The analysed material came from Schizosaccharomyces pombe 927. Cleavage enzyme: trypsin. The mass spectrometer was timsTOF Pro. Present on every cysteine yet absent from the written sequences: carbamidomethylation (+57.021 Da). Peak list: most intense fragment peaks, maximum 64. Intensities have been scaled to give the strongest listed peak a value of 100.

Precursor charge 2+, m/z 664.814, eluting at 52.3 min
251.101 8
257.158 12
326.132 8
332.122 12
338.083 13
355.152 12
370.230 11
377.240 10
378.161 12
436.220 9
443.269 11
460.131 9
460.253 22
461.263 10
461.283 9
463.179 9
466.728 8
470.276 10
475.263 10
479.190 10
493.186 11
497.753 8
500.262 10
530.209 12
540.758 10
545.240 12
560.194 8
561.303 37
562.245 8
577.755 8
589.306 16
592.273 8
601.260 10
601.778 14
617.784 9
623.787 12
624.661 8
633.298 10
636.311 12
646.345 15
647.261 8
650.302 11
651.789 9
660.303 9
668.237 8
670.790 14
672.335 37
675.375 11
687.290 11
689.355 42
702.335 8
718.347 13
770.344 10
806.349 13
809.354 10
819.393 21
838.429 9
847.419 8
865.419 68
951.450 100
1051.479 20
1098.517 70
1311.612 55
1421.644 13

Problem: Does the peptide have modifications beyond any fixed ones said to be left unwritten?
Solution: None.

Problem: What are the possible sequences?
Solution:
1. TEFDFQTANQK	almost certain

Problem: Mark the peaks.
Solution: 257.158 y2-H2O, 378.161 b3, 460.253 y4, 493.186 b4, 540.758 y9-H2O++, 561.303 y5, 672.335 y6-NH3, 689.355 y6, 819.393 y7-NH3, 951.450 y8, 1098.517 y9

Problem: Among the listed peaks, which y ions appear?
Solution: y4, y5, y6, y8 and y9.